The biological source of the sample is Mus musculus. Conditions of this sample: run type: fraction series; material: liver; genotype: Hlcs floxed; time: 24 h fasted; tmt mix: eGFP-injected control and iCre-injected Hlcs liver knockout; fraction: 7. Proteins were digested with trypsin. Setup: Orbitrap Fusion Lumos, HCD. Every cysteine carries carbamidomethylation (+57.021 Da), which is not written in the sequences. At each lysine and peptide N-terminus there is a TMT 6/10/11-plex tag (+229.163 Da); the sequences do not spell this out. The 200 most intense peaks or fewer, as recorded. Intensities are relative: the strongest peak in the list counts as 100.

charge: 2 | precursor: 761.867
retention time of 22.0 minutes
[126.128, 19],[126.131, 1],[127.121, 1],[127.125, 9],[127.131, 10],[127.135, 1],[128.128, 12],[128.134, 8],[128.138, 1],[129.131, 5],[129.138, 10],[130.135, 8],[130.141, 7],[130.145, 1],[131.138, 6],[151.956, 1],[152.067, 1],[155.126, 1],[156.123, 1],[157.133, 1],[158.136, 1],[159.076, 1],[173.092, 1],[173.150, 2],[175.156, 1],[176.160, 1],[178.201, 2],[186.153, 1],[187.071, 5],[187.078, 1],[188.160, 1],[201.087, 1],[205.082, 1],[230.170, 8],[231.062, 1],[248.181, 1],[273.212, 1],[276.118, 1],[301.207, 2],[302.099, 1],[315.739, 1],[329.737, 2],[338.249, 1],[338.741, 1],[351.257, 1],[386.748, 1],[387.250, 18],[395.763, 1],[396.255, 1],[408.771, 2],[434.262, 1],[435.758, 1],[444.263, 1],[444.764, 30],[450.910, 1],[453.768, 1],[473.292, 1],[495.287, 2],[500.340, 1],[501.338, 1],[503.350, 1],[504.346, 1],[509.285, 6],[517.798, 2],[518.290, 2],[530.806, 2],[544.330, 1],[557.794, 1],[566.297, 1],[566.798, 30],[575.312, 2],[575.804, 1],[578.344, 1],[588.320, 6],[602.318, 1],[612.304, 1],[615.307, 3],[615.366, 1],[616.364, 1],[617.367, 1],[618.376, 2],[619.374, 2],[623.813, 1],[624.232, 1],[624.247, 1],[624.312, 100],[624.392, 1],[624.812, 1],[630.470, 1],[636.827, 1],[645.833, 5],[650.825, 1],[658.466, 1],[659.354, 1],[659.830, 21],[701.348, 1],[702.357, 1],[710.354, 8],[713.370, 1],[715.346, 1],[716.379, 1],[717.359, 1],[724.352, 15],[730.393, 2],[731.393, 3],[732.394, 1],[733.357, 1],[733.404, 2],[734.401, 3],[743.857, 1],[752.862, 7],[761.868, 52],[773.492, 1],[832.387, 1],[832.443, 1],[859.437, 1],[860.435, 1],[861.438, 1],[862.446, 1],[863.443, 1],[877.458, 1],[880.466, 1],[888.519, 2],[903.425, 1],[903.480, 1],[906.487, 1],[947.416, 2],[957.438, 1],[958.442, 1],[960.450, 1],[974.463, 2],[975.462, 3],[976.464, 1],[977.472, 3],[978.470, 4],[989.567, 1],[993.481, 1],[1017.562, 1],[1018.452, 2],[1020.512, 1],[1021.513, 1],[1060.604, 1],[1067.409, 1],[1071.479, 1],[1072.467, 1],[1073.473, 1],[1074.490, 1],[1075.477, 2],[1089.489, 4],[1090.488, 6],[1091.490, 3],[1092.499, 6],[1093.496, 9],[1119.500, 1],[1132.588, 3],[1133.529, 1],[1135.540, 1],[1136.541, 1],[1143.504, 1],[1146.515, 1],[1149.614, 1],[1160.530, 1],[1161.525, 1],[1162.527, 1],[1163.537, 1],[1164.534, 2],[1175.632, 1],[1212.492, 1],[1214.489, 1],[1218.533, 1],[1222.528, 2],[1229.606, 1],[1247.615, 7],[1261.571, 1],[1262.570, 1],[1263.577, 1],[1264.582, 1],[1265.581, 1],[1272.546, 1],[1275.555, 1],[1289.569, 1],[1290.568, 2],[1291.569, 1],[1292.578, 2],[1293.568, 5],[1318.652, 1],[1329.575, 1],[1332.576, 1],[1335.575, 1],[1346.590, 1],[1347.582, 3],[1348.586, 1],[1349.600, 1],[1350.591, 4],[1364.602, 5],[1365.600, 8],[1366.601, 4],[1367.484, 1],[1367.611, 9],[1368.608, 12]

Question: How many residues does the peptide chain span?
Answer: Length: 10 residues.

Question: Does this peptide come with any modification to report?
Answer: Modifications to report: none.

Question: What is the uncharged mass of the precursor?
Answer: 1521.719 Da, the result of (m/z minus 1.00728) times 2.

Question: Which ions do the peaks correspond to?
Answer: [(205.082, "y2 +EG"), (276.118, "y3 +A"), (1222.528, "y9"), (301.207, "b1 +A"), (658.466, "b2 +K"), (773.492, "b3 +D"), (888.519, "b4 +D"), (1017.562, "b5 +E"), (509.285, "b5²⁺"), (1132.588, "b6 +D"), (566.798, "b6²⁺"), (1247.615, "b7 +D"), (624.312, "b7²⁺"), (1318.652, "b8 +A"), (659.830, "b8²⁺"), (724.352, "b9²⁺ +E"), (187.071, "y2-H2O"), (557.794, "b6-H2O²⁺"), (1229.606, "b7-H2O"), (615.307, "b7-H2O²⁺"), (650.825, "b8-H2O²⁺"), (715.346, "b9-H2O²⁺"), (273.212, "a1"), (630.470, "a2"), (989.567, "a5"), (752.862, "precursor-H2O²⁺"), (761.868, "precursor²⁺"), (173.092, "int(AE-CO)"), (201.087, "int(AE)"), (231.062, "int(DD)"), (302.099, "int(DDA)"), (473.292, "int(KD)"), (588.320, "int(KDD)"), (717.359, "int(KDDE)"), (230.170, "tag ion"), (126.128, "tag reporter"), (126.131, "tag reporter"), (127.121, "tag reporter"), (127.125, "tag reporter"), (127.131, "tag reporter"), (127.135, "tag reporter"), (128.128, "tag reporter"), (128.134, "tag reporter"), (128.138, "tag reporter"), (129.131, "tag reporter"), (129.138, "tag reporter"), (130.135, "tag reporter"), (130.141, "tag reporter"), (130.145, "tag reporter"), (131.138, "tag reporter"), (624.812, "b7²⁺ isotope")]

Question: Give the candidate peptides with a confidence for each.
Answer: AKDDEDDAEG
Reliability: 0.99

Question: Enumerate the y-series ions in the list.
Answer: y2, y3 and y9.

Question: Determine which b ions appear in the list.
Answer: b1, b2, b3, b4, b5, b6, b7, b8 and b9.

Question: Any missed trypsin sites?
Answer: 1 missed: after K2.

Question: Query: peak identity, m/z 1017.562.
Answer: The signal at m/z 1017.562 is annotated b5: the first 5 residues (AKDDE), charge 1+.